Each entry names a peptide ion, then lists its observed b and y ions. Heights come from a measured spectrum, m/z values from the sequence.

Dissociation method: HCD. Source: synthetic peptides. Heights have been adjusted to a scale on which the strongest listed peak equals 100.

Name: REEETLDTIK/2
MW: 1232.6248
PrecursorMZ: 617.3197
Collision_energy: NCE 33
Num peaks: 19
147.113 56 y1
260.197 34 y2
286.151 5 b2
361.245 20 y3
379.688 3 b6 2+
415.194 4 b3
437.201 4 b7 2+
476.271 6 y4
487.725 6 b8 2+
544.236 8 b4
589.356 1 y5
645.284 19 b5
690.403 2 y6
758.368 19 b6
873.395 100 b7
948.488 2 y8
974.443 68 b8
1077.531 3 y9
1087.527 25 b9

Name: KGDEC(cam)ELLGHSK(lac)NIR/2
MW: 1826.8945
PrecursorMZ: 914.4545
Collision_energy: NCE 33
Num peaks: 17
175.119 27 y1
186.124 2 b2
288.203 6 y2
301.151 9 b3
402.246 7 y3
430.193 6 b4
498.783 1 y8 2+
602.362 7 y4
689.394 29 y5
826.453 27 y6
850.407 6 y14 2+
883.474 100 y7
996.559 50 y8
1002.456 14 b9
1109.643 32 y9
1238.685 18 y10
1699.807 3 y14

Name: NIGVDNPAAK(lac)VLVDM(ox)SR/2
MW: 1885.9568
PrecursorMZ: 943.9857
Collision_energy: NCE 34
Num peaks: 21
175.119 33 y1
228.134 100 b2
262.151 9 y2
285.156 53 b3
384.224 8 b4
409.186 31 y3
499.251 10 b5
524.213 35 y4
613.294 4 b6
623.282 22 y5
637.842 17 y11 2+
736.366 48 y6
752.377 4 y13 2+
835.434 31 y7
1035.550 33 y8
1106.587 31 y9
1177.625 18 y10
1274.677 66 y11
1388.720 13 y12
1503.747 19 y13
1659.837 8 y15

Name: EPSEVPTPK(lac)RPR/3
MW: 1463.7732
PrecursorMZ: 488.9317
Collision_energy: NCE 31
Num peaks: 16
175.119 16 y1
214.640 1 y3 2+
227.103 1 b2
272.172 3 y2
314.135 1 b3
363.224 14 y5 2+
413.748 3 y6 2+
462.275 100 y7 2+
511.809 41 y8 2+
542.246 1 b5
576.330 9 y9 2+
619.846 33 y10 2+
668.373 1 y11 2+
725.442 3 y5
826.489 1 y6
923.542 1 y7

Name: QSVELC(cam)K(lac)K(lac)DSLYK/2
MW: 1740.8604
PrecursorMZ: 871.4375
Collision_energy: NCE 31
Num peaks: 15
147.113 92 y1
216.098 79 b2
310.176 100 y2
315.166 59 b3
423.260 21 y3
444.209 36 b4
510.292 79 y4
513.279 9 y7 2+
557.293 14 b5
559.282 2 b8 2+
625.319 81 y5
714.358 1 y10 2+
825.435 70 y6
1025.551 76 y7
1319.615 3 b10

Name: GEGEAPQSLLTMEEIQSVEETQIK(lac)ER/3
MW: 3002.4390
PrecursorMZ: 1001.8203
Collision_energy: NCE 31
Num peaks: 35
175.119 29 y1
187.071 14 b2
244.093 9 b3
304.162 33 y2
373.135 8 b4
373.214 6 y5 2+
444.173 34 b5
504.278 80 y3
602.314 1 y9 2+
617.362 43 y4
669.284 4 b7
709.860 7 y11 2+
745.420 52 y5
756.316 6 b8
766.402 5 y12 2+
846.468 38 y6
869.400 10 b9
975.511 27 y7
982.484 20 b10
1011.488 7 y16 2+
1083.532 7 b11
1104.553 100 y8
1203.622 20 y9
1214.572 10 b12
1280.644 12 y21 2+
1290.654 31 y10
1343.615 12 b13
1350.650 1 b24 2+
1380.684 2 y23 2+
1415.171 1 b25 2+
1418.712 18 y11
1472.657 33 b14
1531.796 2 y12
1585.741 4 b15
1899.900 1 b18

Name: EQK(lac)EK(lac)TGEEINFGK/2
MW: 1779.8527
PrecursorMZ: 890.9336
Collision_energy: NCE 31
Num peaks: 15
147.113 42 y1
204.134 57 y2
258.108 22 b2
351.203 51 y3
458.225 69 b3
465.246 100 y4
578.330 12 y5
707.372 23 y6
787.383 7 b5
817.881 6 b13 2+
836.415 25 y7
888.431 13 b6
893.436 70 y8
945.452 15 b7
994.484 65 y9

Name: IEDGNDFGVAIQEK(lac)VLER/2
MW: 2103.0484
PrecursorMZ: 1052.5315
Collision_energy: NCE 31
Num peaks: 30
175.119 25 y1
243.134 10 b2
304.162 21 y2
358.161 7 b3
415.182 2 b4
417.246 39 y3
516.314 18 y4
529.225 4 b5
579.330 1 y9 2+
644.252 16 b6
716.430 19 y5
791.321 3 b7
845.473 20 y6
848.342 2 b8
947.411 3 b9
973.531 53 y7
995.989 1 y17 2+
1018.448 4 b10
1086.615 46 y8
1131.532 2 b11
1157.652 100 y9
1256.721 21 y10
1313.742 59 y11
1460.811 19 y12
1575.838 10 y13
1588.749 1 b14
1689.881 1 y14
1746.902 3 y15
1861.929 2 y16
1990.972 1 y17

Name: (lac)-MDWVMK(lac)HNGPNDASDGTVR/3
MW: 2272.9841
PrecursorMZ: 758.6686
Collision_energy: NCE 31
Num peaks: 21
175.119 100 y1
274.187 9 y2
317.661 4 y6 2+
375.235 16 y3
432.257 75 y4
516.241 6 y10 2+
547.283 16 y5
593.755 12 b8 2+
634.315 42 y6
670.303 22 y13 2+
705.353 46 y7
770.361 25 y14 2+
820.380 26 y8
820.845 12 b13 2+
934.422 3 y9
935.400 1 b6
1031.475 23 y10
1088.497 33 y11
1186.502 9 b8
1202.540 26 y12
1339.599 8 y13